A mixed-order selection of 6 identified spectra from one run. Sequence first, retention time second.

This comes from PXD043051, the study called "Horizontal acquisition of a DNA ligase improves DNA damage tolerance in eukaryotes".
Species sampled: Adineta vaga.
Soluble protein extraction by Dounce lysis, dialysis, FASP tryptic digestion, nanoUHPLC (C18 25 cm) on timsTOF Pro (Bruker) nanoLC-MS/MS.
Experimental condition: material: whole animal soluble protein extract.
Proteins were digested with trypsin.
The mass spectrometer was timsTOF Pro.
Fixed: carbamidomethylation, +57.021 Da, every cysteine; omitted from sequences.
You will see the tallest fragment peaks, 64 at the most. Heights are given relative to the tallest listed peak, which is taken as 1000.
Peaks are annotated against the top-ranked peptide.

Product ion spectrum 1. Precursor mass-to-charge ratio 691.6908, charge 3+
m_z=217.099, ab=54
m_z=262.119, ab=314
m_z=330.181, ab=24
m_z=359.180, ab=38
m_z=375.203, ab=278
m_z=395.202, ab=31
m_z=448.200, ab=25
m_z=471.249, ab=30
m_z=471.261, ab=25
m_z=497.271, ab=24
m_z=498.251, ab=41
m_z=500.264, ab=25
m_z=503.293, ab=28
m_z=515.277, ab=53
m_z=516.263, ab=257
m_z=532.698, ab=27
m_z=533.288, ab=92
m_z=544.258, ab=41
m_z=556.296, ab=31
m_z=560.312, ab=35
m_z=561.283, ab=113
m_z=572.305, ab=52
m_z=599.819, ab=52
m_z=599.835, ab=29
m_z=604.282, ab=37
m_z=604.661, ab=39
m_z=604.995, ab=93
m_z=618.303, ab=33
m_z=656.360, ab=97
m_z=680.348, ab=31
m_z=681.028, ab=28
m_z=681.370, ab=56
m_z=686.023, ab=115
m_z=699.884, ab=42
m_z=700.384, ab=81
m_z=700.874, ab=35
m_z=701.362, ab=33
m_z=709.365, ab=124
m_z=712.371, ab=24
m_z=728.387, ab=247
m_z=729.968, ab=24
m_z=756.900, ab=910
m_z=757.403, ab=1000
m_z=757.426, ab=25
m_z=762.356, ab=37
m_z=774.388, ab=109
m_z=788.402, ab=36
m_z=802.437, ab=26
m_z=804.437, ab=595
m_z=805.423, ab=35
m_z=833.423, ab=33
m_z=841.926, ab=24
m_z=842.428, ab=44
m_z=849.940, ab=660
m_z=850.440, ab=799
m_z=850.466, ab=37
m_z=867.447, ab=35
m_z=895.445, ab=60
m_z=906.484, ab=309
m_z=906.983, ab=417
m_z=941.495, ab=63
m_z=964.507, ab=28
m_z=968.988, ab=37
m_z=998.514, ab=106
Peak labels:
* 503.293 = y5
* 560.312 = y6
* 804.437 = y8
* 941.495 = y9
* 471.249 = y9++
* 998.514 = y10
* 599.819 = y12++
* 656.360 = y13++
* 699.884 = y14++
* 728.387 = y15++
* 756.900 = y16++
* 849.940 = y17++
* 906.484 = y18++
* 262.119 = b2
* 375.203 = b3
* 561.283 = b4
* 618.303 = b5
* 762.356 = b7
* 544.258 = b4-NH3
* 533.288 = a4
* 686.023 = prec-NH3+++
* 395.202 = SIGH internal
* 757.403 = y16++ iso1
* 850.440 = y17++ iso1
* 906.983 = y18++ iso1
Shortlist: {"FNLWGGSLSIGHPFGATGVR": "near certain"}
Elution time: 78.1 minutes

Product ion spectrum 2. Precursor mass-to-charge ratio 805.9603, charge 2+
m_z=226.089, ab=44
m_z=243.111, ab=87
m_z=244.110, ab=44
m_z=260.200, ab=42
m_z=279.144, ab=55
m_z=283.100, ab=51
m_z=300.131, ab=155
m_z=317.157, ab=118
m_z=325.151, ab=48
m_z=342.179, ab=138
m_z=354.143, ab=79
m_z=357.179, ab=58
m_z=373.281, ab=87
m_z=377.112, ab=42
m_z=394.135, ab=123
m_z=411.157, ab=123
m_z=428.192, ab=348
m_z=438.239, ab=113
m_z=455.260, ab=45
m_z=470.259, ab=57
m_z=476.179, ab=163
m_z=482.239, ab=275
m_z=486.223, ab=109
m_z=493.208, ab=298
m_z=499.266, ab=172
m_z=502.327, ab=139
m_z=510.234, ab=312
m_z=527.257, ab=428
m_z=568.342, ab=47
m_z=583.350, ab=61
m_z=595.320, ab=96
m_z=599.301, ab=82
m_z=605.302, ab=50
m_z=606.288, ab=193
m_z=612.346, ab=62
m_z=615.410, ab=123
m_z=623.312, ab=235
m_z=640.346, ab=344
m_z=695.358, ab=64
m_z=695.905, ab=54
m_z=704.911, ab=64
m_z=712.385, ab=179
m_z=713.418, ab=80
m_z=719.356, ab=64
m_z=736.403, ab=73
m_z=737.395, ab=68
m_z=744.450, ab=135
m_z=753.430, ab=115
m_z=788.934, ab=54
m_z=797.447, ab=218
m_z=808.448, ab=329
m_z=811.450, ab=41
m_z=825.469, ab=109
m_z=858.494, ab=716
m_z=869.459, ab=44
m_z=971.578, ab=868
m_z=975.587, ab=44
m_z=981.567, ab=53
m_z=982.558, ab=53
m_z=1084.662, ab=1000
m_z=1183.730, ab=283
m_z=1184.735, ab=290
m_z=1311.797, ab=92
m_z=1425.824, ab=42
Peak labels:
* 260.200 = y2
* 373.281 = y3
* 502.327 = y4
* 615.410 = y5
* 744.450 = y6
* 858.494 = y7
* 971.578 = y8
* 1084.662 = y9
* 1183.730 = y10
* 1311.797 = y11
* 1425.824 = y12
* 713.418 = y12++
* 300.131 = b3
* 428.192 = b4
* 527.257 = b5
* 640.346 = b6
* 753.430 = b7
* 704.911 = y12-NH3++
* 283.100 = b3-NH3
* 411.157 = b4-NH3
* 510.234 = b5-NH3
* 623.312 = b6-NH3
* 736.403 = b7-NH3
* 499.266 = a5
* 612.346 = a6
* 797.447 = prec-NH3++
* 243.111 = QN internal
* 342.179 = NQV internal
* 357.179 = INE internal
* 455.260 = NQVL internal
* 470.259 = LINE internal
* 486.223 = NELE internal
* 1184.735 = y10 iso1
Shortlist: {"GQNQVLINELELLK": "near certain"}
Elution time: 77.7 minutes

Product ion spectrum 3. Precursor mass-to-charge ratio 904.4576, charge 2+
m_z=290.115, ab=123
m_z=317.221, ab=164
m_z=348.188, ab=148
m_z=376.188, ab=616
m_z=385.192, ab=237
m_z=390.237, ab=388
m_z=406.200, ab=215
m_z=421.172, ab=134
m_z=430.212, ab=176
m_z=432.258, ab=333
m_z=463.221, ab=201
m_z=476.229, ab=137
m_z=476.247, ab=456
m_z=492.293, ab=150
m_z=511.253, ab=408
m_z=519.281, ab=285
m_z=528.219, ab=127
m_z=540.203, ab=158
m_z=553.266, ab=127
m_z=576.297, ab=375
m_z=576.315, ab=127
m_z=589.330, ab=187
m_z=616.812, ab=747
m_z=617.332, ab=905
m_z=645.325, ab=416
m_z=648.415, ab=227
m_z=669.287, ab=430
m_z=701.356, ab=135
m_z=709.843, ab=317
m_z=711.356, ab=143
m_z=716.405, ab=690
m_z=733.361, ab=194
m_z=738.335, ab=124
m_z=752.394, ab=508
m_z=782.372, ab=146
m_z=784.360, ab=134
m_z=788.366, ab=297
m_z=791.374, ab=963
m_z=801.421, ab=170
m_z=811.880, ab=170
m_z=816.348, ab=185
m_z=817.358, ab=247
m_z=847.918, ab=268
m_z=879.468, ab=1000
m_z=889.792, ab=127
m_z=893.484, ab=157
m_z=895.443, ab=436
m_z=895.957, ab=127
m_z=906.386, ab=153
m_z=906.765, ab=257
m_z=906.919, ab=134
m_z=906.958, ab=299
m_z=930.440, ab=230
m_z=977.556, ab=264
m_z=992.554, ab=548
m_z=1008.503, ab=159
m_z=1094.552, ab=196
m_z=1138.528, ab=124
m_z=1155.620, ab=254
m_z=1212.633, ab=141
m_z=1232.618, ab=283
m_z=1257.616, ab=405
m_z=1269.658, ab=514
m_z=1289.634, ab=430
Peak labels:
* 432.258 = y4
* 617.332 = y6
* 716.405 = y7
* 879.468 = y8
* 992.554 = y9
* 1155.620 = y10
* 1212.633 = y11
* 1269.658 = y12
* 376.188 = b3
* 816.348 = b7
* 348.188 = a3
* 788.366 = a7
* 895.443 = prec-H2O++
* 895.957 = prec-NH3++
Shortlist: {"FLDYGGYLYVNAGSLR": "near certain"}
Elution time: 78.8 minutes

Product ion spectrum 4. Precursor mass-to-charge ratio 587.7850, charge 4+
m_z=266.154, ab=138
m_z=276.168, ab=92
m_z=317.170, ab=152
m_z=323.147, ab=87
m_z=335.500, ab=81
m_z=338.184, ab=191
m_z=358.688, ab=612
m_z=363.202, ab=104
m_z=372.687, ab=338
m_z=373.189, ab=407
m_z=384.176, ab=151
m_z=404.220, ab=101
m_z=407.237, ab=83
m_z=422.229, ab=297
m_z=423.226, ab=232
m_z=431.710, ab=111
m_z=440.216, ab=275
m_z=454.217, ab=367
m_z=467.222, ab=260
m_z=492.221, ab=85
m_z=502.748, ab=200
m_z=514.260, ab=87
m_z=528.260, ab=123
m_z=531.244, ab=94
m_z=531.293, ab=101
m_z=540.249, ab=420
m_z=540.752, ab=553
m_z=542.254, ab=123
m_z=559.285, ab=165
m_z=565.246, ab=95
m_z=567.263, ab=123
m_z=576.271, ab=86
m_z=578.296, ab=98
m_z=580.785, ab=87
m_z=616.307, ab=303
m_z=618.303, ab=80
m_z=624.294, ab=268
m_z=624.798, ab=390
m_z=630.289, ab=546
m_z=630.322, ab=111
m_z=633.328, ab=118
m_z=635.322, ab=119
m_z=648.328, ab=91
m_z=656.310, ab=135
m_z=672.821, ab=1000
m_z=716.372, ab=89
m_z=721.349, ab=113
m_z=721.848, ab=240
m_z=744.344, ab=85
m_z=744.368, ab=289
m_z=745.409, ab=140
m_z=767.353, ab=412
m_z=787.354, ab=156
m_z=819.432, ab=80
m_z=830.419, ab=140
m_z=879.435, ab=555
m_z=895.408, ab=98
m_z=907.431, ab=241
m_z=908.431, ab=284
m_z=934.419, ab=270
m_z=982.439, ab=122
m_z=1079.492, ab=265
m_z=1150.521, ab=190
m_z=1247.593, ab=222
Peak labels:
* 338.184 = y2
* 467.222 = y3
* 630.289 = y4
* 767.353 = y5
* 384.176 = y5++
* 895.408 = y6
* 982.439 = y7
* 1079.492 = y8
* 540.249 = y8++
* 1150.521 = y9
* 1247.593 = y10
* 624.294 = y10++
* 672.821 = y11++
* 721.349 = y12++
* 422.229 = b3
* 559.285 = b4
* 616.307 = b5
* 744.368 = b6
* 372.687 = b6++
* 907.431 = b7
* 454.217 = b7++
* 502.748 = b8++
* 335.500 = b8+++
* 635.322 = b11++
* 531.244 = y8-H2O++
* 567.263 = y9-NH3++
* 404.220 = b3-H2O
* 542.254 = b4-NH3
* 531.293 = a4
* 716.372 = a6
* 879.435 = a7
* 323.147 = QHG internal
* 363.202 = PPPA internal
* 578.296 = PPAPSQ internal
* 618.303 = PAPSQH internal
* 540.752 = y8++ iso1
* 624.798 = y10++ iso1
Shortlist: {"RHQHGQYPPPAPSQHYEYR": "near certain"}
Elution time: 21.5 minutes

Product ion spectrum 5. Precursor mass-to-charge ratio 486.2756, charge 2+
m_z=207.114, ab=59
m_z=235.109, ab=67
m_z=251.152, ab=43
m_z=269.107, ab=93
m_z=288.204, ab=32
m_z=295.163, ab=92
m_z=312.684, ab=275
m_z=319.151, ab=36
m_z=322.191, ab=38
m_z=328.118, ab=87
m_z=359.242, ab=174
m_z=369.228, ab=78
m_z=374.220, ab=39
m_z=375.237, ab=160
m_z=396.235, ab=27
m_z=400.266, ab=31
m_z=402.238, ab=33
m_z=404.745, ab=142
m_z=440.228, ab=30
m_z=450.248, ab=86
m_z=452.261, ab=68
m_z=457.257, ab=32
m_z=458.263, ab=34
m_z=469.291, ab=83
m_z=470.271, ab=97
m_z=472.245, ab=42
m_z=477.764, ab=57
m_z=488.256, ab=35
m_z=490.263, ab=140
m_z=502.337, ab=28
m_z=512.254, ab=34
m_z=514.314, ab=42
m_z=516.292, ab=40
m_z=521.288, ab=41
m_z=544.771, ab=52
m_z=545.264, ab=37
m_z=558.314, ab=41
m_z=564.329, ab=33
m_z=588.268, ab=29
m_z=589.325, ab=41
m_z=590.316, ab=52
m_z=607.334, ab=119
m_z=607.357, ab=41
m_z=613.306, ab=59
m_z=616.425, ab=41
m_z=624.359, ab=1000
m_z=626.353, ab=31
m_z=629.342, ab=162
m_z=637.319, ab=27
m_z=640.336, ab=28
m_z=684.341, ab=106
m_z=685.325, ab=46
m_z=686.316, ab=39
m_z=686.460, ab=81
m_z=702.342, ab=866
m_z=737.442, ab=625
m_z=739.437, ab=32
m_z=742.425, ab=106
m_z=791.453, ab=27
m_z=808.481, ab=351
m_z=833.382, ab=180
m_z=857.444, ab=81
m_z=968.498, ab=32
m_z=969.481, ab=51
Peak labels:
* 288.204 = y2
* 359.242 = y3
* 624.359 = y5
* 312.684 = y5++
* 737.442 = y6
* 369.228 = y6++
* 808.481 = y7
* 404.745 = y7++
* 235.109 = b2
* 613.306 = b5
* 684.341 = b6
* 469.291 = y4-H2O
* 470.271 = y4-NH3
* 607.334 = y5-NH3
* 791.453 = y7-NH3
* 396.235 = y7-NH3++
* 207.114 = a2
* 477.764 = prec-NH3++
* 251.152 = LH internal
* 322.191 = ALH internal
* 450.248 = ALHQ internal
Shortlist: {"YALHQAIR": "near certain"}
Elution time: 13.0 minutes

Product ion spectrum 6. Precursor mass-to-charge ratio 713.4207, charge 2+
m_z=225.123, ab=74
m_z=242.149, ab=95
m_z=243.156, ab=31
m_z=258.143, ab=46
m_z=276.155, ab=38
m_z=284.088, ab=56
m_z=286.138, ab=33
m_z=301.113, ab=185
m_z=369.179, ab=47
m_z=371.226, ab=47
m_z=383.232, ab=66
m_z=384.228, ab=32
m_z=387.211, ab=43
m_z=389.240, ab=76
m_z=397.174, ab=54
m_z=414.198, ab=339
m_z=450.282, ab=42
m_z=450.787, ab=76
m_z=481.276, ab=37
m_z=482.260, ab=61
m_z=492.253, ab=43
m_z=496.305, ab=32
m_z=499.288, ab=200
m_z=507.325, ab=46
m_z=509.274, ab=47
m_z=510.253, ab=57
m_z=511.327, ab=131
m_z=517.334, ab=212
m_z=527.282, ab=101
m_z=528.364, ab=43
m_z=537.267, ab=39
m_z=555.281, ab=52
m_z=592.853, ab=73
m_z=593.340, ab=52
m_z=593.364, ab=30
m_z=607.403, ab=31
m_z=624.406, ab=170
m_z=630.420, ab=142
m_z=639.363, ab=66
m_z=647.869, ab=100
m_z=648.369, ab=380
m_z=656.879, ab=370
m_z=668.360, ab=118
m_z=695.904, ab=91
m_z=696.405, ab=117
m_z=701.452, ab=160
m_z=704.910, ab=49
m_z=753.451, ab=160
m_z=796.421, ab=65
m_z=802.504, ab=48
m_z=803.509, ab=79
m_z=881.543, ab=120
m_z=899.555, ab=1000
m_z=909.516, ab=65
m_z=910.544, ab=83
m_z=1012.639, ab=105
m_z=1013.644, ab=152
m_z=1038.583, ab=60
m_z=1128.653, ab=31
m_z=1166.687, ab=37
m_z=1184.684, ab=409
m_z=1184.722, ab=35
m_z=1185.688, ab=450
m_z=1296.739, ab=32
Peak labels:
* 276.155 = y2
* 389.240 = y3
* 517.334 = y4
* 630.420 = y5
* 701.452 = y6
* 802.504 = y7
* 899.555 = y8
* 450.282 = y8++
* 1012.639 = y9
* 1184.684 = y11
* 592.853 = y11++
* 656.879 = y12++
* 242.149 = b2
* 414.198 = b4
* 527.282 = b5
* 796.421 = b8
* 909.516 = b9
* 258.143 = y2-H2O
* 371.226 = y3-H2O
* 881.543 = y8-H2O
* 1166.687 = y11-H2O
* 647.869 = y12-H2O++
* 648.369 = y12-NH3++
* 225.123 = b2-NH3
* 397.174 = b4-NH3
* 509.274 = b5-H2O
* 510.253 = b5-NH3
* 499.288 = a5
* 704.910 = prec-NH3++
* 286.138 = GDL internal
* 301.113 = QGD internal
* 383.232 = LPTA internal
* 511.327 = PTALK internal
* 624.406 = PTALKL internal
* 1185.688 = y11 iso1
Shortlist: {"IQGDLPTALKLEK": "near certain"}
Elution time: 45.6 minutes